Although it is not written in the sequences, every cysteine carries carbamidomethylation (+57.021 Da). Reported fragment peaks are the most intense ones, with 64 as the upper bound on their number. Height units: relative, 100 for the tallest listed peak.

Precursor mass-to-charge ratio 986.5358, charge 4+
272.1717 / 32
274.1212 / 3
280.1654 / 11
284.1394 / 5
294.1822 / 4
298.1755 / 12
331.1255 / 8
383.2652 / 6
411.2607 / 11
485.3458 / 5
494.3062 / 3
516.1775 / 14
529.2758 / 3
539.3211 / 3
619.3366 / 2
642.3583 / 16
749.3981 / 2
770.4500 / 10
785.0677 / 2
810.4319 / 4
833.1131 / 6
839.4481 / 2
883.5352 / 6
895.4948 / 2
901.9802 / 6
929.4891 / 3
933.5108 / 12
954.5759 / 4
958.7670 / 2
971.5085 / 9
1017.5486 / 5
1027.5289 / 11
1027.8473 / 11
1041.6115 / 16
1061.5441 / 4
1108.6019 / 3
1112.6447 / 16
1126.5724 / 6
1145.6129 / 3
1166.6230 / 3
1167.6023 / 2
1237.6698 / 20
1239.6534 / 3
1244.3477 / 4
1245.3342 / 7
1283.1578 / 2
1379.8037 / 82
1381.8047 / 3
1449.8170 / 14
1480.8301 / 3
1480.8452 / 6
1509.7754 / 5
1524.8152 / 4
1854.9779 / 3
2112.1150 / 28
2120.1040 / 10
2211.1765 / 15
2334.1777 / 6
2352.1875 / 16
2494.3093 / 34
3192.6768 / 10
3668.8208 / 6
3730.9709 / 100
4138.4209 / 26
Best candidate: IVPSLIQTGKFQHPWVGISGADMTPGLASALKLQEPR (almost certain, 99%)
Intensity explained: 66% | Cleavages seen: 18 of 36 | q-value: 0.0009 | Protein's organism: Nitrososphaera viennensis | Order not shown by the fragments: I1-V2, P3-Q7, T8-H13, P14-W15, G17-I18, G20-D22, P25-L27, Q34-E35, P36-R37
Peak labels:
m/z 272.1717: y2
m/z 280.1654: int PSL-H2O
m/z 284.1394: int PW
m/z 298.1755: int PSL
m/z 331.1255: int SGAD
m/z 411.2607: int PSLI
m/z 529.2758: y4
m/z 539.3211: int PSLIQ
m/z 642.3583: y5
m/z 770.4500: y6
m/z 883.5352: y7
m/z 954.5759: y8
m/z 971.5085: y19^2
m/z 1041.6115: y9
m/z 1112.6447: y10
m/z 1166.6230: b22^2
m/z 1244.3477: y35^3
m/z 1379.8037: y13
m/z 1449.8170: b13
m/z 1480.8452: y14
m/z 1854.9779: y18
m/z 2112.1150: y21
m/z 2211.1765: y22
m/z 2494.3093: y24
m/z 3192.6768: y30
m/z 3730.9709: y35

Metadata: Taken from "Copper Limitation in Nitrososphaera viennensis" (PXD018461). Origin (species): Nitrososphaera viennensis EN76. Proteolysis was carried out with trypsin. The instrument was Q Exactive Plus. Fragment m/z values are singly charged equivalents where a charge could be assigned, and as recorded otherwise.